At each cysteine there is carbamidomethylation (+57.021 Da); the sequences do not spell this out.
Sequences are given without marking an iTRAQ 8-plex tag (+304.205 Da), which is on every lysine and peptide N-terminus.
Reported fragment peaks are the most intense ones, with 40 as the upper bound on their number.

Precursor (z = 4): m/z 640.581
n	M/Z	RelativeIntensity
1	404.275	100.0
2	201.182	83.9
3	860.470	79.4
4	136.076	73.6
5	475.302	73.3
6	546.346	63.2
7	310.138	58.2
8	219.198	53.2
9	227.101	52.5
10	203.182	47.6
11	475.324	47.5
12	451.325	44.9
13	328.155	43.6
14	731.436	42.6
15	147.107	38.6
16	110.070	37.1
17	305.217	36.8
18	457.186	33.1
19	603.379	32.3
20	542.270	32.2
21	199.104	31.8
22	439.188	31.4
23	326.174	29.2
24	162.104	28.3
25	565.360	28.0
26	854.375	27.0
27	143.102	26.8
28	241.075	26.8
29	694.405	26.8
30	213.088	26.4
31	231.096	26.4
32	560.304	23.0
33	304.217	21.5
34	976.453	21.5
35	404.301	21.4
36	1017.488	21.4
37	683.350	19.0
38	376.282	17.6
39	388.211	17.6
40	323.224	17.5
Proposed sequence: VAAGQEPETELLYCENK
Confidence: high
Lower-ranked matches: none
Elemental formula: C97[13C]14H179N27[15N]2O37S
Theoretical neutral mass: 2558.3148 Da
Intensity explained: 37%
Cleavages seen: 10 of 16
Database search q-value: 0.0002
Organism: Rattus norvegicus
Observed mass: 2558.295 Da
Fragment assignments: imm Y 136.076 | a1+ 376.282 | b1+ 404.275 | y1+ 451.325 | b2+ 475.324 | b3+ 546.346 | y2+ 565.360 | b4+ 603.379 | y3+ 694.405 | b5+ 731.436 | b6+ 860.470 | y5+ 1017.488

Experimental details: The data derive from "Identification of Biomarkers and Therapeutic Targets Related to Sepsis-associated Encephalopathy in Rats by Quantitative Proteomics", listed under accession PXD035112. Organism(s): Rattus norvegicus. The sample was digested using trypsin. Measurements were performed with TripleTOF 5600 as the instrument.